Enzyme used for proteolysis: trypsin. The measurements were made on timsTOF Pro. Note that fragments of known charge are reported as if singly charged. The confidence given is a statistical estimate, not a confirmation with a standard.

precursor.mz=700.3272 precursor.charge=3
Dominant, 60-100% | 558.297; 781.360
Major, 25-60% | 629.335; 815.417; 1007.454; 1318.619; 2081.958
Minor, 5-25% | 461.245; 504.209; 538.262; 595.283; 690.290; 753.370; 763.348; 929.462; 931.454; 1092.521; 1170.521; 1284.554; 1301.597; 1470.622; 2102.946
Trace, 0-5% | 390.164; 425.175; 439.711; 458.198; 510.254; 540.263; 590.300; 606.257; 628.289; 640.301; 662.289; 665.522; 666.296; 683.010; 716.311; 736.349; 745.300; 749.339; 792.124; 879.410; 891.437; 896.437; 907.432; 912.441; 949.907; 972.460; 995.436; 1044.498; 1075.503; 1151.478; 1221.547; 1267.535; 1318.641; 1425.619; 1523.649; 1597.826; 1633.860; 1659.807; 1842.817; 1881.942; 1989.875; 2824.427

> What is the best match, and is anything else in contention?
HGETLGWPEYNWAPNTAR
How sure: confident

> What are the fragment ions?
b7 at 781.360, y5 at 558.297, y6 at 629.335, y11 at 1318.619, y7 at 815.417, b9 at 1007.454, y11-NH3 at 1301.597, b6 at 595.283, y8 at 929.462, y9 at 1092.521, a7 at 753.370, b10 at 1170.521, b11 at 1284.554, int PEYN at 504.209, b7-H2O at 763.348, y4 at 461.245, b5 at 538.262, int PEYNW at 690.290, b12 at 1470.622, y8-NH3 at 912.441, y15-H2O++ at 879.410, y10 at 1221.547, b13-H2O at 1523.649, int PEY at 390.164, b11-NH3 at 1267.535, y17-H2O++ at 972.460, y9-NH3 at 1075.503, b8++ at 439.711, b4 at 425.175